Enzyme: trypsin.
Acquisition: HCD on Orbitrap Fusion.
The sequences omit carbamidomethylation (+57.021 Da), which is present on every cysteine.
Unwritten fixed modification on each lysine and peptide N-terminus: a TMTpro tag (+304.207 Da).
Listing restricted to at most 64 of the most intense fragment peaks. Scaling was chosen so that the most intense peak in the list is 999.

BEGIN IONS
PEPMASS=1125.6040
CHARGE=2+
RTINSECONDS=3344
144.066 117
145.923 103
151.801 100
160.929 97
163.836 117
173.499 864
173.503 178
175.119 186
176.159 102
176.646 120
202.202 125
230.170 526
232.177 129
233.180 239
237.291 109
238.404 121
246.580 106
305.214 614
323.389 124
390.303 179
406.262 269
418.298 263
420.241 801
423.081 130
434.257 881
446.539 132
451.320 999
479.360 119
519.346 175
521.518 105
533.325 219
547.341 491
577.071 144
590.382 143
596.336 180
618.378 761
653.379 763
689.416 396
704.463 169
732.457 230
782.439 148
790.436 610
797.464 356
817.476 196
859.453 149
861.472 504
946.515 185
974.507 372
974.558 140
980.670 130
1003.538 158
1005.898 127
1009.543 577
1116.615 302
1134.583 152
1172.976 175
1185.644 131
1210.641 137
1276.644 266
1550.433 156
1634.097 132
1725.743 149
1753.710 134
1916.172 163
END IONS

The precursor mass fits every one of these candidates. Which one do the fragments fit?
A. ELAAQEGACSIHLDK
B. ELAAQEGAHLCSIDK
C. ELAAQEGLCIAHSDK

C fits best. Per candidate, the matched b and y ions number 8 for A, 8 for B and 15 for C.

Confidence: 0.99
Peak assignments: 305.214 = cleaved tag, 406.262 = a1, 434.257 = b1, 451.320 = y1, 519.346 = a2, 547.341 = b2, 590.382 = a3, 618.378 = b3, 653.379 = y3, 689.416 = b4, 790.436 = y4, 817.476 = b5, 861.472 = y5, 946.515 = b6, 974.558 = y6, 1003.538 = b7, 1116.615 = b8, 1134.583 = y7, 1276.644 = b9